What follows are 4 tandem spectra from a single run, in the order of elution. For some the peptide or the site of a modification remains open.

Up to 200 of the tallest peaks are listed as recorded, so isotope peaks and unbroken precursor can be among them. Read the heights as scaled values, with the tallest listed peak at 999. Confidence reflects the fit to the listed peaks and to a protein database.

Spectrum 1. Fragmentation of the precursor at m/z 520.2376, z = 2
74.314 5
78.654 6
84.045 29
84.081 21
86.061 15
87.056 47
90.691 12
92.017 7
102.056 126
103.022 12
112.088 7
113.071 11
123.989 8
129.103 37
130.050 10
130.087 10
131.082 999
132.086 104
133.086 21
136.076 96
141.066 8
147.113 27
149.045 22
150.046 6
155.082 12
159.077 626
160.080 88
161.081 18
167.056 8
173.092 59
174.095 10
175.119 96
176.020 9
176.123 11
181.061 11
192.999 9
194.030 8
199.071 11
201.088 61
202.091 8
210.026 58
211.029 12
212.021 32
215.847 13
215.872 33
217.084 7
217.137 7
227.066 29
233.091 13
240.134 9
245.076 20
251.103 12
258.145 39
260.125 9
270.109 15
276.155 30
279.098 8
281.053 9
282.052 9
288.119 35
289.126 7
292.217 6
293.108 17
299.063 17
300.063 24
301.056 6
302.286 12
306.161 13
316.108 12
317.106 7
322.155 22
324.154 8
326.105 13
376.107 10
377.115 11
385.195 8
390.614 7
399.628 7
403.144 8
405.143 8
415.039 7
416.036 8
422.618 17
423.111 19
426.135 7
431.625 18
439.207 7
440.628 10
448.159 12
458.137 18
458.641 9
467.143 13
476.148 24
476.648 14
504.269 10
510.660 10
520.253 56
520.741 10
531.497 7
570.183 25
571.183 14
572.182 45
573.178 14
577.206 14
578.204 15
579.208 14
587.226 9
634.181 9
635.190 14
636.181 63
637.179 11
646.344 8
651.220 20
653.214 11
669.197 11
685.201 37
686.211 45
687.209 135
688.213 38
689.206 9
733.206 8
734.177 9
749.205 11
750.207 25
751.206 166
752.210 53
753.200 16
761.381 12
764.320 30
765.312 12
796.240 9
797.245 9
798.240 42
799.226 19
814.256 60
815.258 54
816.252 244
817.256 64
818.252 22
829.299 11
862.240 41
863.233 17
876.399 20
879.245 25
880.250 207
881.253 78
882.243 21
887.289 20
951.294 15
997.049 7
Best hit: YDDVRDEK (prob. 0.40)
Observed mass: 1038.461 Da
Fragment ions:
| m/z | ion |
|---|---|
| 147.113 | y1 +K |
| 276.155 | y2 +E |
| 646.344 | y5 +VRD |
| 761.381 | y6 +D |
| 876.399 | y7 +D |
| 279.098 | b2 +YD |
| 764.320 | b6 |
| 129.103 | y1-H2O |
| 130.087 | y1-NH3 |
| 258.145 | y2-H2O |
| 376.107 | b3-H2O |
| 251.103 | a2 |
| 84.045 | E-H2O immonium |
| 84.081 | K-NH3 immonium |
| 102.056 | E immonium |
| 112.088 | R-NH3 immonium |
| 136.076 | Y immonium |

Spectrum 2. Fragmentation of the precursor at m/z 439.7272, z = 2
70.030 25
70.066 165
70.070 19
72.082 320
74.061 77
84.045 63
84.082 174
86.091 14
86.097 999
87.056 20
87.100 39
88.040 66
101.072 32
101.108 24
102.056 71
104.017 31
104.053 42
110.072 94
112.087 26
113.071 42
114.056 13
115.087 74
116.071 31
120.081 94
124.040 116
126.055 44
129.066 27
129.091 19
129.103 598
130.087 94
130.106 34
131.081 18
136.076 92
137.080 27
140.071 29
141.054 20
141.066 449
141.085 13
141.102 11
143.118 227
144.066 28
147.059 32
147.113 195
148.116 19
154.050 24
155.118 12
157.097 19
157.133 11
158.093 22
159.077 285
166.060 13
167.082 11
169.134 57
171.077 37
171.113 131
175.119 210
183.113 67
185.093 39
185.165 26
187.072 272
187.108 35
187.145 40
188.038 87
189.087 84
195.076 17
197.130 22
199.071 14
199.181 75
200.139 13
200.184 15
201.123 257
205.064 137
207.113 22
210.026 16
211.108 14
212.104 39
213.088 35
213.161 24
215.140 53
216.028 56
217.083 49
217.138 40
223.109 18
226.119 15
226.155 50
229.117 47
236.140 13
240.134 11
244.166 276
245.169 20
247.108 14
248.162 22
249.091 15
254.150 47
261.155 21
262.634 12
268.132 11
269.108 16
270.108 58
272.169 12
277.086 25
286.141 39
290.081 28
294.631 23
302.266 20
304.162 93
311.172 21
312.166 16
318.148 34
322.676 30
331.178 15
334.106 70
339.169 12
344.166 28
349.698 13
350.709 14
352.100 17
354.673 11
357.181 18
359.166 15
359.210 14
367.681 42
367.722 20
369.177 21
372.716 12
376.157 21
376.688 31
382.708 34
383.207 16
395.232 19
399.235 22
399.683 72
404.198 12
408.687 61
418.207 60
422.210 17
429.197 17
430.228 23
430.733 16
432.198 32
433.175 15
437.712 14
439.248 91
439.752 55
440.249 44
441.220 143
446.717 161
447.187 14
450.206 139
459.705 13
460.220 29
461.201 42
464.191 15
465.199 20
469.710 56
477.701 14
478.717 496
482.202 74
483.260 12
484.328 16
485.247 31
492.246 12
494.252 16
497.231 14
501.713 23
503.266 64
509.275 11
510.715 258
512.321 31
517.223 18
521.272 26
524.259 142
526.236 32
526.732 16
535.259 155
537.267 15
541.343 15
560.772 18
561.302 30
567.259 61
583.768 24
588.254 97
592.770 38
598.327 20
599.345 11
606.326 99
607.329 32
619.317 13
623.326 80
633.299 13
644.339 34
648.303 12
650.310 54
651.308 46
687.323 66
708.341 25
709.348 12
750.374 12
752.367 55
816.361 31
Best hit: AVM(+15.99)GM(+15.99)LPK (prob. 0.25)
Observed mass: 877.440 Da
Fragment ions:
| m/z | ion |
|---|---|
| 147.113 | y1 +K |
| 244.166 | y2 +P |
| 561.302 | y5 +GM(+15.99)L |
| 708.341 | y6 +M(+15.99) |
| 354.673 | y6++ |
| 171.113 | b2 +AV |
| 318.148 | b3 +M(+15.99) |
| 129.103 | y1-H2O |
| 130.087 | y1-NH3 |
| 226.155 | y2-H2O |
| 644.339 | y6-CH4SO |
| 322.676 | y6-CH4SO++ |
| 254.150 | b3-CH4SO |
| 311.172 | b4-CH4SO |
| 143.118 | a2 |
| 352.100 | int(M(+15.99)GM(+15.99)) |
| 70.066 | P immonium |
| 72.082 | V immonium |
| 84.082 | K-NH3 immonium |
| 86.097 | L/I immonium |
| 101.108 | K immonium |
| 104.053 | M immonium |
| 87.100 | L/I immonium isotope |
| 130.106 | y1-H2O isotope |
| 148.116 | y1 isotope |
| 245.169 | y2 isotope |
| 709.348 | y6 isotope |

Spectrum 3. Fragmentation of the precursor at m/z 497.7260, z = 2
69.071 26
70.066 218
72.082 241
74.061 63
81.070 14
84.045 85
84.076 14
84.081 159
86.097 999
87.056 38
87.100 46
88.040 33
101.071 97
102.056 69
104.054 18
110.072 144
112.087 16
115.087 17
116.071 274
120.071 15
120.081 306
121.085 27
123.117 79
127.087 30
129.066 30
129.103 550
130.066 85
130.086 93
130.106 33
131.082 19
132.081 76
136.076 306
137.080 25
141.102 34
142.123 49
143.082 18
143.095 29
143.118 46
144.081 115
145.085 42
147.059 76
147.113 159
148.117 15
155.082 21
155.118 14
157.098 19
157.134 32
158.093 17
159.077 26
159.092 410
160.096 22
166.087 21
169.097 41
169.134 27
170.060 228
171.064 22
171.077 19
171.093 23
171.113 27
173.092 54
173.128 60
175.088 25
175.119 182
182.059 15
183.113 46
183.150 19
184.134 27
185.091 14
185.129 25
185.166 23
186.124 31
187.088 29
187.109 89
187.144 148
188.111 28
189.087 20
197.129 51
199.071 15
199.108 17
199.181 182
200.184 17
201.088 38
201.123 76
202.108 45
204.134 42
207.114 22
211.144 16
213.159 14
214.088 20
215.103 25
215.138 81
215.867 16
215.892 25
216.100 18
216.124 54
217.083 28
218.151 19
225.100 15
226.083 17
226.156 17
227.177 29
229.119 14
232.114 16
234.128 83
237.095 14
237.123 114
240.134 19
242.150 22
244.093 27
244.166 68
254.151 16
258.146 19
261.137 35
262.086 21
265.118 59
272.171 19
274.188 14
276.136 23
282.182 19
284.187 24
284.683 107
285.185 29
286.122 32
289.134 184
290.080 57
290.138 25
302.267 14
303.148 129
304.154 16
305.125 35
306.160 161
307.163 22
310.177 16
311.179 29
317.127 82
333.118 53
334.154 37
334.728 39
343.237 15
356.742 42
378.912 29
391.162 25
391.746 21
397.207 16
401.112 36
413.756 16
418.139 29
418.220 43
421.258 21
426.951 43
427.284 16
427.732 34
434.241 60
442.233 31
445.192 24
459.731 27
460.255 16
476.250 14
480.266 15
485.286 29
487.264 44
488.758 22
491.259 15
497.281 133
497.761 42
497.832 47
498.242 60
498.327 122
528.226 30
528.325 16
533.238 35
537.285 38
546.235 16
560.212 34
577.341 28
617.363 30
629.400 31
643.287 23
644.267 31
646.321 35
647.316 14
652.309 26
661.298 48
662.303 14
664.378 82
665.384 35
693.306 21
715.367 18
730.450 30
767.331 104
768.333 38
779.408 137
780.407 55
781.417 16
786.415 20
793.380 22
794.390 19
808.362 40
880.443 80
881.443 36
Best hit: no peptide assigned
Observed mass: 993.437 Da

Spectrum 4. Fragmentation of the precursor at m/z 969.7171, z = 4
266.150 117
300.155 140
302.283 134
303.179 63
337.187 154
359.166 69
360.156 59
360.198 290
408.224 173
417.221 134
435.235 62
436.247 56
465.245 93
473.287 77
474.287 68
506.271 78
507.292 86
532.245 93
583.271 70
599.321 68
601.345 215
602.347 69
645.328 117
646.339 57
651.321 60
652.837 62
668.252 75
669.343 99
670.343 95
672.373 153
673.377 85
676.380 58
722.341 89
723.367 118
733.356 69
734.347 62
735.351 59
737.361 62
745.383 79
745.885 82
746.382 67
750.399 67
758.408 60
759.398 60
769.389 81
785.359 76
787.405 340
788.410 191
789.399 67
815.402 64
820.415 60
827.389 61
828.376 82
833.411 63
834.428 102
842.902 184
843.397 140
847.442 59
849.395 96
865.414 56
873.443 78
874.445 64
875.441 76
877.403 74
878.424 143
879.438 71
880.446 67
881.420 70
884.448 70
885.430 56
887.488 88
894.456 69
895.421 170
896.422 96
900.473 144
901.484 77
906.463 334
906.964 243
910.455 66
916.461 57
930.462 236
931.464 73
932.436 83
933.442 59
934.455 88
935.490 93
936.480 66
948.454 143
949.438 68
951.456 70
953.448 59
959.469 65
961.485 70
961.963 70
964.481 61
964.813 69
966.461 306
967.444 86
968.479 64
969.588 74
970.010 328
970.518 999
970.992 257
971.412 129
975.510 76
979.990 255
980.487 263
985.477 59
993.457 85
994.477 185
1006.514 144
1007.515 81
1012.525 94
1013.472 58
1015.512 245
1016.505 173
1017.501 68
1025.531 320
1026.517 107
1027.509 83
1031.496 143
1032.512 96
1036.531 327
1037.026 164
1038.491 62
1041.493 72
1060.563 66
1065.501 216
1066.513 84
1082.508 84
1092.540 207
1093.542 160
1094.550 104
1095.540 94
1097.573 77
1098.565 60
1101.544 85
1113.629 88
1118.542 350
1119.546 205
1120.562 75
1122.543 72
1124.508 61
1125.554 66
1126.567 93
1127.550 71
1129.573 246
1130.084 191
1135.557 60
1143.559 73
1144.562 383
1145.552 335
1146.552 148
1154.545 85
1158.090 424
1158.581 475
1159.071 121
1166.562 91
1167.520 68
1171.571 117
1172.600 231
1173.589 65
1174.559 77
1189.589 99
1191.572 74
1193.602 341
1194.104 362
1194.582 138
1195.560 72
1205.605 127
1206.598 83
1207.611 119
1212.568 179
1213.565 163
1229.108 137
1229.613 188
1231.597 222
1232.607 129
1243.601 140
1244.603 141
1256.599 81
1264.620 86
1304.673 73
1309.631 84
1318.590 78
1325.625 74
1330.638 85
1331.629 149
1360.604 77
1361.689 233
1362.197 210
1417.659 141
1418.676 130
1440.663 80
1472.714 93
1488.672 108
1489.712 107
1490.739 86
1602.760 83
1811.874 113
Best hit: none found
Observed mass: 3874.839 Da

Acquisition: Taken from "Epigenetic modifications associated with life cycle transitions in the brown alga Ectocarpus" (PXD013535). The sample analysed here came from Ectocarpus siliculosus. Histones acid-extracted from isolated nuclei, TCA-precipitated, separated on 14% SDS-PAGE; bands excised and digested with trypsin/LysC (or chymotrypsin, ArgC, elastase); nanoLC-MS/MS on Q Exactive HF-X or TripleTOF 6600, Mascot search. Sample details: strain: Ec32; material: histones from isolated nuclei; extract: acid-extracted histones, SDS-PAGE gel band, protease digest. Proteolytic enzyme: trypsin. Instrument and fragmentation method: Q Exactive HF-X, HCD.